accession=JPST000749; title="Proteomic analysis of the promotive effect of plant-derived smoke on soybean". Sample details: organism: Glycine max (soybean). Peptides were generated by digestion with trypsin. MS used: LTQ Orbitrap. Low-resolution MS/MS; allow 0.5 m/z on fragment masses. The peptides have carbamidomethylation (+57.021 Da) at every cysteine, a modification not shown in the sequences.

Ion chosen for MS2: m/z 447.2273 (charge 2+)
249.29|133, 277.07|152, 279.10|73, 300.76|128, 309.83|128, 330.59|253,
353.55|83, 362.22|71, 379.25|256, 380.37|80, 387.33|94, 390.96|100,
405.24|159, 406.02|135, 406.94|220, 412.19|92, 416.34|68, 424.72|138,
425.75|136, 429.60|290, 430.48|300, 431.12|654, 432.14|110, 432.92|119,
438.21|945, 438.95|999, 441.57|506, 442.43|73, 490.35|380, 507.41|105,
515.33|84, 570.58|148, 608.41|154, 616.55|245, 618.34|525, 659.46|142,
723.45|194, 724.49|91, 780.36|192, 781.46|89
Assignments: 379.25: y3 +FGR; 507.41: y4 +Q; 608.41: y5 +T; 723.45: y6 +D; 780.36: y7 +G; 390.96: y7^2+; 387.33: b4; 515.33: b5 +Q; 438.21: precursor-H2O^2+; 380.37: y3 isotope; 724.49: y6 isotope; 781.46: y7 isotope
Best candidate: LGDTQFGR [high]
Monoisotopic mass: 892.4403 Da; Precursor mass error: -0.3 ppm; Explained intensity: 27%; Bond coverage: 5 of 7; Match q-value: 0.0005; Precursor neutral mass: 892.440 Da; Order not shown by the fragments: F6-R8